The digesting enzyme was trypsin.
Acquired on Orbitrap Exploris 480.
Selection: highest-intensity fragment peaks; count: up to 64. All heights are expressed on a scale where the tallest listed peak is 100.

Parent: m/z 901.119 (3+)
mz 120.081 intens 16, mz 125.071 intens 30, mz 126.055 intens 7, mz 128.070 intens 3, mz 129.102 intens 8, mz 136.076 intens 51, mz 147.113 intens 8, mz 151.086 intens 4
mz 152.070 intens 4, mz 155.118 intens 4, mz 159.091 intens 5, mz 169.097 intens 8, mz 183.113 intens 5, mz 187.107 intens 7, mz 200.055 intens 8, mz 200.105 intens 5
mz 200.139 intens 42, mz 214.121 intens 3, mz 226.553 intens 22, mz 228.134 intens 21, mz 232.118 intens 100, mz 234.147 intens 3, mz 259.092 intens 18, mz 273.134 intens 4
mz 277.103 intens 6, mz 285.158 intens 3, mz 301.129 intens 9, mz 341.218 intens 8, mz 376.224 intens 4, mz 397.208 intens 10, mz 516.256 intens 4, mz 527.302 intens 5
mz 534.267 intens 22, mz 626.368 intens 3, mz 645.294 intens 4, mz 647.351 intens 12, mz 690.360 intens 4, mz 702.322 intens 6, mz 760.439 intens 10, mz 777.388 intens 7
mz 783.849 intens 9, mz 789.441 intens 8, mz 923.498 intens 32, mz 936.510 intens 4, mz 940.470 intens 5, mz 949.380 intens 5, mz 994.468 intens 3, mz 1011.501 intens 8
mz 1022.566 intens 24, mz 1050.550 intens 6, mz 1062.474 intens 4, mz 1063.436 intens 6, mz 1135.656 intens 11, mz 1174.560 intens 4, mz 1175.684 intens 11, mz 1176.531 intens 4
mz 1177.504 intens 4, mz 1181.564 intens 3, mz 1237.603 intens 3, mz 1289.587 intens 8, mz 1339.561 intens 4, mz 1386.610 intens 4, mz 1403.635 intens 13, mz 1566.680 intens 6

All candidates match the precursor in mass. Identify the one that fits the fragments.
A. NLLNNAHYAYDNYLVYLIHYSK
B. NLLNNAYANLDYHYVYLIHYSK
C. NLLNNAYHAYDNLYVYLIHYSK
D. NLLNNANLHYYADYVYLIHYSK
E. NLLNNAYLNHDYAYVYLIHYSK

Option A: NLLNNAHYAYDNYLVYLIHYSK.

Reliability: 99%
Ions assigned:
Imm-Y: 136.076
a2: 200.139
y7: 923.498
y8: 1022.566
y4: 534.267
b2: 228.134
b12: 1403.635
y5: 647.351
y9: 1135.656
y6: 760.439
y3: 397.208
b13++: 783.849
int HY: 301.129
b9: 1011.501
y1: 147.113
b11: 1289.587
b3: 341.218
y1-H2O: 129.102
b7: 777.388
b12++: 702.322
b13: 1566.680
b8: 940.470
y4-H2O: 516.256
b12-NH3: 1386.610
b11++: 645.294
b10: 1174.560
int YLV: 376.224
int HY-CO: 273.134
y2: 234.147
b9-NH3: 994.468
y20++: 1237.603